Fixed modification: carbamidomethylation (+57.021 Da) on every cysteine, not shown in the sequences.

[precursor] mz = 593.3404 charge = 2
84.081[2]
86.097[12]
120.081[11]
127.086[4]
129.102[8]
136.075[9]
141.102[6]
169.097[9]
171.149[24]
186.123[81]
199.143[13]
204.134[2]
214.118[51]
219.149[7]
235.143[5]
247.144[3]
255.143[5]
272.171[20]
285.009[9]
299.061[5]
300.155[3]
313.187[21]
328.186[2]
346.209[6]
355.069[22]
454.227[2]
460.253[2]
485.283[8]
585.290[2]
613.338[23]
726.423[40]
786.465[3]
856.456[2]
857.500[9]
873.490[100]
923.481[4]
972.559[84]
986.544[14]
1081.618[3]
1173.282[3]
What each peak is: 272.171 (y2 +PR); 485.283 (y4 +NV); 613.338 (y5 +Q); 726.423 (y6 +L); 873.490 (y7 +F); 972.559 (y8 +V); 214.118 (b2 +NV); 313.187 (b3 +V); 460.253 (b4 +F); 255.143 (y2-NH3); 186.123 (a2); 171.149 (internal VV-CO); 199.143 (internal VV); 219.149 (internal VF-CO); 247.144 (internal VF); 346.209 (internal VVF); 86.097 (L/I immonium); 120.081 (F immonium)
Call: NVVFLQNVPR
Probability correct: 99%
Lower-ranked matches: none in contention
Mods: none | Mass error: -0.3 ppm | Matched intensity: 80% | Measured neutral mass: 1184.666 Da | Stretches of unproven order: N1-V2, N7-V8, P9-R10

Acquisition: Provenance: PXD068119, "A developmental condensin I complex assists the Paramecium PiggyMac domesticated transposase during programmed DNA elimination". Origin (species): Paramecium tetraurelia. Cleaved with trypsin. Measurements were performed with timsTOF Pro 2 as the instrument.